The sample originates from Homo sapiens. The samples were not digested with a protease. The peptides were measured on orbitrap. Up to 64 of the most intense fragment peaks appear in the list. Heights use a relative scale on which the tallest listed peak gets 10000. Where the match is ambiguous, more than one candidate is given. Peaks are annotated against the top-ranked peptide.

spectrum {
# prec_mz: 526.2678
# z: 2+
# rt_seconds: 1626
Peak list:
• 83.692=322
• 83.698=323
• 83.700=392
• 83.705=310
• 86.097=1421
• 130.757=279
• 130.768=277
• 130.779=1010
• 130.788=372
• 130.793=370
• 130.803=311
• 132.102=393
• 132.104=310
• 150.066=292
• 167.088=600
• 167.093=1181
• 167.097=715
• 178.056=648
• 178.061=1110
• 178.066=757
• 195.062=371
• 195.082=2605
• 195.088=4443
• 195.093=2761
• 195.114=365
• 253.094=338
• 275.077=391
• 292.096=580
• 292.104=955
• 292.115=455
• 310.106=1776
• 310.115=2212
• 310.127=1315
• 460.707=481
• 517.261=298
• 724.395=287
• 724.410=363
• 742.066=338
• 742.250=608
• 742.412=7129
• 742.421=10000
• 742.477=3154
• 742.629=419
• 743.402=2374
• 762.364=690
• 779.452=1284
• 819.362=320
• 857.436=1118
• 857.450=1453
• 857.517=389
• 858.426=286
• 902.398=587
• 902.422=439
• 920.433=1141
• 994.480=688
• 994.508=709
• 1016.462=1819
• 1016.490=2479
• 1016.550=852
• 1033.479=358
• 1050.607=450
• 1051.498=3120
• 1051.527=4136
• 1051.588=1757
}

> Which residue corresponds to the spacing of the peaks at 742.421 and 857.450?
Gap: 115.029 | Match: aspartate (D) | Residue mass: 115.027

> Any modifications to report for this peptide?
No, none to report.

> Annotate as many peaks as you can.
132.102,y(1)
742.421,y(7)
857.450,y(8)
994.508,y(9)
195.088,b(2)
310.115,b(3)
762.364,b(7)
920.433,b(9)
724.410,y(7)-H2O
292.104,b(3)-H2O
902.422,b(9)-H2O
167.093,a(2)
517.261,precursor-H2O^2+
1051.527,precursor
86.097,L/I immonium

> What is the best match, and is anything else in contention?
GHDPRAQGTL - 99%